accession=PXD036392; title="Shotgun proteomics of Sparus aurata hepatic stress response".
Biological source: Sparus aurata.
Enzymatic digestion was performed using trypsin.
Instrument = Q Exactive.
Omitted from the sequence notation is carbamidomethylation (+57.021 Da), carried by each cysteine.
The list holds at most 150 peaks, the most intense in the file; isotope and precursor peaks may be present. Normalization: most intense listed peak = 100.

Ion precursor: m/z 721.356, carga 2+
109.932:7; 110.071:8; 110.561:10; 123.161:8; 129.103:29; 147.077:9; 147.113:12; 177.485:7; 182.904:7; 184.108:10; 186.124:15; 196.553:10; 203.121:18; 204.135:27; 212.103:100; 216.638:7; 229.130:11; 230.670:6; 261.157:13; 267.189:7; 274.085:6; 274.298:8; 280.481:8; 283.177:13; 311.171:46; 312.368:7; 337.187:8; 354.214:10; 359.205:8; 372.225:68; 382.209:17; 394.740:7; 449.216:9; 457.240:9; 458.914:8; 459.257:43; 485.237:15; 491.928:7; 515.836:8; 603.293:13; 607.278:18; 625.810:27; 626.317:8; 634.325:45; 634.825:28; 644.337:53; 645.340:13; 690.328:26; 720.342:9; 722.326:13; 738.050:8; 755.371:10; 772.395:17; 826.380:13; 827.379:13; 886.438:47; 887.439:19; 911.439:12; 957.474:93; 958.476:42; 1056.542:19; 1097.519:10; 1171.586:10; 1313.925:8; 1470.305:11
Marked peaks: 129.103 is y1-18, 147.077 is a2, 147.113 is y1, 184.108 is internal-PN-28, 186.124 is y2-18, 204.135 is y2, 212.103 is internal-PN, 311.171 is internal-PNV, 354.214 is y4-18, 372.225 is y4, 382.209 is internal-PNVA, 457.240 is a5, 459.257 is y5, 485.237 is b5, 625.810 is y13-17^2, 626.317 is y13-17^2 isotope, 634.325 is y13^2, 634.825 is y13^2 isotope, 644.337 is y7, 645.340 is y7 isotope, 755.371 is y8-17, 772.395 is y8, 886.438 is y9, 887.439 is y9 isotope, 957.474 is y10, 958.476 is y10 isotope, 1056.542 is y11
Possible identities:
#1 SSPNVANQGQSPAGK, 0.99
Modifications: none; Molecular formula: C58H96N20O23; Calculated mass: 1440.6957 Da; Cleavages seen: 10 of 14; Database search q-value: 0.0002; Neutral mass: 1440.697 Da